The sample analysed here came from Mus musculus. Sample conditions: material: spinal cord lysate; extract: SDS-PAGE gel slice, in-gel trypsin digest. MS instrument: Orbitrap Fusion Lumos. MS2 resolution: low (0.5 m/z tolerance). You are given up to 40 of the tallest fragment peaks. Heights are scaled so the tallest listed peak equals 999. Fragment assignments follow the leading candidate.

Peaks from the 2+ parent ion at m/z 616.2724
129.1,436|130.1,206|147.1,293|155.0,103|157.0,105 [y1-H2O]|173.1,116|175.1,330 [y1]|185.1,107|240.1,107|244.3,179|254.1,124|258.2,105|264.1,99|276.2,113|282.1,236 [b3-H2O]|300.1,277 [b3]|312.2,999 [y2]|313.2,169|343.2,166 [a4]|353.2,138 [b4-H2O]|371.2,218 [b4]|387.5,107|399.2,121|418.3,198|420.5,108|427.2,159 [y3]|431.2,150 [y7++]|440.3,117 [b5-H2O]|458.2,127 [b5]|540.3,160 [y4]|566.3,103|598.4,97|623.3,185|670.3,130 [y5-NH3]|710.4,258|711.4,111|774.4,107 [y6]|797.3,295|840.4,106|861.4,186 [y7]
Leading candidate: (-nh3)-QSTASSM(ox)LDHR [99%]
Elemental formula: C48H78N16O20S; Share of listed intensity explained: 48%; From protein: Amyloid-beta A4 precursor protein-binding family A member 2 (Apba2, P98084); Protein positions: 7-17; Protein's organism: Mus musculus; Stretches of unproven order: Q1-T3, S6-M7